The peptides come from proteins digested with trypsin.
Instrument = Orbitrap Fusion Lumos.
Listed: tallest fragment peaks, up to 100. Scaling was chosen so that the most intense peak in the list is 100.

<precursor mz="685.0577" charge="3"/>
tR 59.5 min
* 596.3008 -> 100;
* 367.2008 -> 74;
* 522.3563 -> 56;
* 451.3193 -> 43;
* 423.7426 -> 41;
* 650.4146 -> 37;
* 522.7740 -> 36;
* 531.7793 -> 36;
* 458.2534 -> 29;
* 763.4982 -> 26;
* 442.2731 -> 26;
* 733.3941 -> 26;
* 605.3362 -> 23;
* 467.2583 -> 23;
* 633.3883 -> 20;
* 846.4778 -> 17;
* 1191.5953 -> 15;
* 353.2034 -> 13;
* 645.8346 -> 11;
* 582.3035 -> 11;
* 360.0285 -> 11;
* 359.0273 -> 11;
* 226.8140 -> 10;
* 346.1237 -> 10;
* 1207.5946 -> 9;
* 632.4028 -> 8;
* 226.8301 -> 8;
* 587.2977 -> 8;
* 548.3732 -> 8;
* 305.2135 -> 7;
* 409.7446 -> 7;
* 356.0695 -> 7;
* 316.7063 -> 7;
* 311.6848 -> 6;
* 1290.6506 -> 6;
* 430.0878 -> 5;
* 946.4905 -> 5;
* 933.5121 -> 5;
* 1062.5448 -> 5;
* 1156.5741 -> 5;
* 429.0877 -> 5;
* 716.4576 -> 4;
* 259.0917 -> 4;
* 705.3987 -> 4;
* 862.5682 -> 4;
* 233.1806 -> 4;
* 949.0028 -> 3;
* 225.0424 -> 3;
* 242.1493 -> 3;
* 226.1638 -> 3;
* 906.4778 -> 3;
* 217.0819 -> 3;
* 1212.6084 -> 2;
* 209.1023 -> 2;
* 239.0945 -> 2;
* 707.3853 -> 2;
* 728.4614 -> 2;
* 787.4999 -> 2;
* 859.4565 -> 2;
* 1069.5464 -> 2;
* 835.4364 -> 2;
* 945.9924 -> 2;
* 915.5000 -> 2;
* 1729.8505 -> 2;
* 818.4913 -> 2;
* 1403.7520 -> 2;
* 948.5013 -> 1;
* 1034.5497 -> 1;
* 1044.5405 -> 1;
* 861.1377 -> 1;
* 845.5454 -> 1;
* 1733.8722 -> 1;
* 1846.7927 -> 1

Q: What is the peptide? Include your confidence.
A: (tmtpro)-HYQLSEEVIQAK(tmtpro)
Chance of being right: 99%

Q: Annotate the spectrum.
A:
ion	m/z
y1+ +K(tmtpro)	451.3193
y1++	226.1638
y2+ +A	522.3563
y3+ +Q	650.4146
y4+ +I	763.4982
y5+ +V	862.5682
b1+ +(tmtpro)-H	442.2731
b2+ +Y	605.3362
b3+ +Q	733.3941
b3++	367.2008
b4+ +L	846.4778
b4++	423.7426
b5+ +S	933.5121
b5++	467.2583
b6+ +E	1062.5448
b6++	531.7793
b7+ +E	1191.5953
b7++	596.3008
b8++ +V	645.8346
b9+ +I	1403.7520
y3-H2O+	632.4028
y3-NH3+	633.3883
y5-NH3+	845.5454
b5-H2O+	915.5000
b5-H2O++	458.2534
b6-H2O+	1044.5405
b6-H2O++	522.7740
b7-H2O++	587.2977
a3+	705.3987
int. SE	217.0819
int. QL	242.1493
int. EE	259.0917
int. SEE	346.1237
whole tag	305.2135

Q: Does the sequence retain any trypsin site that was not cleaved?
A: Missed sites: 0.